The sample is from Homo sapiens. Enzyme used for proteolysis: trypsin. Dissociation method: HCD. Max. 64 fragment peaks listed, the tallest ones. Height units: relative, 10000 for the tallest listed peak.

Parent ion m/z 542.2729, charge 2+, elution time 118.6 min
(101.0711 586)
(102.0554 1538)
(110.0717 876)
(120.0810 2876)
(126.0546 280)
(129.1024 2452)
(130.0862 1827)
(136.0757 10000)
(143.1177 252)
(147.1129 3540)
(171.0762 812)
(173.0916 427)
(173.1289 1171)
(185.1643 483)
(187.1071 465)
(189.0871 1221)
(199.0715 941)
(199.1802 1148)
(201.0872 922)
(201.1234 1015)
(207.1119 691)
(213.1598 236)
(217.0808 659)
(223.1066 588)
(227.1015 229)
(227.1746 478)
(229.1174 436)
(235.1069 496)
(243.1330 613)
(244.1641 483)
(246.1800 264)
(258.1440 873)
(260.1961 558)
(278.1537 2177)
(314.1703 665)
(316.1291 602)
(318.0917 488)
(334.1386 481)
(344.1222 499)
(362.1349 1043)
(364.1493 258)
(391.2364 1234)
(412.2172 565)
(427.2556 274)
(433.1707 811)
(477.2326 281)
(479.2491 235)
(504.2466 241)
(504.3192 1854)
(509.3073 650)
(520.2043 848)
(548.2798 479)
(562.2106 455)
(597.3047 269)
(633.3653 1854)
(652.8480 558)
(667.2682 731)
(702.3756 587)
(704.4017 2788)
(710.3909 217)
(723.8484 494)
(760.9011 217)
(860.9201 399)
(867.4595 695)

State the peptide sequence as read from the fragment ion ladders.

A precursor at m/z 542.2729 with charge 2+ means a neutral mass of 1082.531 Da.

y series from the C-terminal end, starting value H2O + H+ (19.018):
y1 147.1129: +128.0951 = K
y2 278.1537: +131.0408 = M
y3 391.2364: +113.0827 = L/I
y4 504.3192: +113.0828 = L/I
y5 633.3653: +129.0461 = E
y6 704.4017: +71.0364 = A
y7 867.4595: +163.0578 = Y
End of the y ladder to MH+: 216.08 = maybe D + T, or E + S; order not shown

The steps fix <gap 216.08>YAELLMK, where a mass stands for residues that they leave open. Mass does not tell L from I, so L stands for either.

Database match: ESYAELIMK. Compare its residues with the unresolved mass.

216.08: ES, 216.075 by calculation
Calculated mass 1082.532 Da; observed 1082.531 Da.

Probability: 0.99
Matched peaks:
ion	m/z
y1	147.1129
y2	278.1537
y3	391.2364
y4	504.3192
y5	633.3653
y6	704.4017
y7	867.4595
b2	217.0808
y1-H2O	129.1024
y1-NH3	130.0862
b2-H2O	199.0715
b3-H2O	362.1349
b4-H2O	433.1707
b5-H2O	562.2106
a1	102.0554
a2	189.0871
internal-AE-CO	173.0916
internal-LI-CO	199.1802
internal-AE	201.0872
internal-YA-CO	207.1119
internal-LI	227.1746
internal-YA	235.1069
internal-EL	243.1330
internal-AEL	314.1703
internal-YAE	364.1493
internal-AELI	427.2556
internal-YAEL	477.2326
immonium Y	136.0757